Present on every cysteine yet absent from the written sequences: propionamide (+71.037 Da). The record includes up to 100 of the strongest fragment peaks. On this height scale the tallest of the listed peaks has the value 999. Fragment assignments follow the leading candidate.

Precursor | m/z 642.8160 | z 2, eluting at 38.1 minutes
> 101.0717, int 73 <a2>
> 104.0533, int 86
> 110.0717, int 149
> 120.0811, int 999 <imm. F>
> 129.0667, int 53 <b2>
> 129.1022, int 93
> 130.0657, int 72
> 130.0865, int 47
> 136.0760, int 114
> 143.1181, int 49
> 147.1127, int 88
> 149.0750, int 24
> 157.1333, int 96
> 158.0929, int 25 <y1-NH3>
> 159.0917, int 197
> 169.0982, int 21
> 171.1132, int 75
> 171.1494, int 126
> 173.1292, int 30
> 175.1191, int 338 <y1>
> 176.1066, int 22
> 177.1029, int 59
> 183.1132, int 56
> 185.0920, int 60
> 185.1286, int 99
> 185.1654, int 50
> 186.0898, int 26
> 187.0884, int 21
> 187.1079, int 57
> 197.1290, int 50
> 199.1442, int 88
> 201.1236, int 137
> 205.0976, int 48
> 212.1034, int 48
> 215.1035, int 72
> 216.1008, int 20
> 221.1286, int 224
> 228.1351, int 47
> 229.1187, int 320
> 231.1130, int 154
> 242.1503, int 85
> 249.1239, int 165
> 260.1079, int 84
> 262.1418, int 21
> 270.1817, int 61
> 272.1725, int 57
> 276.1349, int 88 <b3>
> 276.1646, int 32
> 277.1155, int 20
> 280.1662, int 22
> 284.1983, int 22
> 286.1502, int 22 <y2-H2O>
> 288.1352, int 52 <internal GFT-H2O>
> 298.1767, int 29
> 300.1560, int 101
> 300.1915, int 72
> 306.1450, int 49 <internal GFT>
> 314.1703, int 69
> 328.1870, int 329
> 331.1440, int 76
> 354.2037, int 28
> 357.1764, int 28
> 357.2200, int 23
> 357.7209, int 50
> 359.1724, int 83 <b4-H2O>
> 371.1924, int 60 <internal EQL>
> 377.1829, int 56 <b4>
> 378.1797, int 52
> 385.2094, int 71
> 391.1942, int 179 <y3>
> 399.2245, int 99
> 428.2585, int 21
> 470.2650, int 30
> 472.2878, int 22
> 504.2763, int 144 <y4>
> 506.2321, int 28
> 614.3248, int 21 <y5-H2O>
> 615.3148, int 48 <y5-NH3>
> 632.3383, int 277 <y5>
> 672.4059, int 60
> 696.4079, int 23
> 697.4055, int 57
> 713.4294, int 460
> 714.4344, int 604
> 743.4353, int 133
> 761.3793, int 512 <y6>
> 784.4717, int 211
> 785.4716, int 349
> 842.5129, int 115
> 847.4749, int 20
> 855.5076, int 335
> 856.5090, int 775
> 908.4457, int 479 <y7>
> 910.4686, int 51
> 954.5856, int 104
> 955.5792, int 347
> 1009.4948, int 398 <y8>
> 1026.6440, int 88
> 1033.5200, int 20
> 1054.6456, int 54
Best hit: AGFTFEQLSER
Assignment confidence: 99%
Modifications: none
Formula: C57H85N15O19
Cleavages seen: 8 of 10
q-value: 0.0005
Observed mass: 1283.617 Da
Order taken from the database: A1-G2, S9-E10
Likely interfering peptide: LDVVAAPSILQR [z=2] - b2 229.1187, b3 328.1870, y6 713.4294, y7 784.4717, y8 855.5076

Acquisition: For digestion, trypsin was used. MS used: Q Exactive.